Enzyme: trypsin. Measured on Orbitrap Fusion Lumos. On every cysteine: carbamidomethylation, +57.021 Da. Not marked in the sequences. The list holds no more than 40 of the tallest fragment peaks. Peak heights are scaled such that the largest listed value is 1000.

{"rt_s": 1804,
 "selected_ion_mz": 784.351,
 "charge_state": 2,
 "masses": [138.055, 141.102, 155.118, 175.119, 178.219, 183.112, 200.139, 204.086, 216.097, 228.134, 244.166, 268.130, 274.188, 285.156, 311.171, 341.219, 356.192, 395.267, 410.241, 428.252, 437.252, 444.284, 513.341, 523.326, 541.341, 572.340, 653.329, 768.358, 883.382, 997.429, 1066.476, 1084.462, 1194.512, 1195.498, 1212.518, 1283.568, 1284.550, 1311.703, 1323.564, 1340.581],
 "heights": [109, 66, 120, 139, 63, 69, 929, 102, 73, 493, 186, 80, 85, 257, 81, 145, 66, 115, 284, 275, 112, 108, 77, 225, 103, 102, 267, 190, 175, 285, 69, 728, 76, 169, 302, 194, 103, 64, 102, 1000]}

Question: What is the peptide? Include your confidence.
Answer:
* NIGAQSNDDSEYVR (99%)

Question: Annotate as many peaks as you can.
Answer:
  175.119 y1
  274.188 y2
  437.252 y3
  653.329 y5
  768.358 y6
  883.382 y7
  997.429 y8
  1084.462 y9
  1212.518 y10
  1283.568 y11
  1340.581 y12
  228.134 b2
  285.156 b3
  356.192 b4
  1194.512 y10-H2O
  1195.498 y10-NH3
  1323.564 y12-NH3
  268.130 b3-NH3
  200.139 a2
  216.097 internal QS

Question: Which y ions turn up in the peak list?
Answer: y1, y2, y3, y5, y6, y7, y8, y9, y10, y11 and y12.

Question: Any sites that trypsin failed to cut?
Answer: None.